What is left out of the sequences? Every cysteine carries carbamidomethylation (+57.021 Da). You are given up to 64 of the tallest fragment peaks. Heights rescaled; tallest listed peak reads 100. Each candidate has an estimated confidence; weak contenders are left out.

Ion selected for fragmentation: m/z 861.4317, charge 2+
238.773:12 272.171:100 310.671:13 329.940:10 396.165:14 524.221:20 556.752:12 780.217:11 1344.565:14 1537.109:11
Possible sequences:
1) (pyro)-QFHQVGVEVLGSADPR (prob. 60%)
Annotation: 272.171 y2, 524.221 b4, 396.165 b3

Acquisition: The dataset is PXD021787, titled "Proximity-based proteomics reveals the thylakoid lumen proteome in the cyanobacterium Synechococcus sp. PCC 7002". Organisms in this study: Synechococcus sp. and Picosynechococcus sp. PCC 7002. Recorded for this sample: strain: PCC 7002; material: cells; medium: A+ medium, 37 °C, continuous light; treatment: biotin-phenol 2.5 mM 30 min then H2O2 10 mM 1 min (APEX2 labelling); extract: streptavidin enrichment of biotinylated proteins, on-bead trypsin digest. Proteolysis was carried out with trypsin. Source instrument: Q Exactive HF-X. Where isotope peaks gave a fragment's charge, it was converted to its singly charged m/z.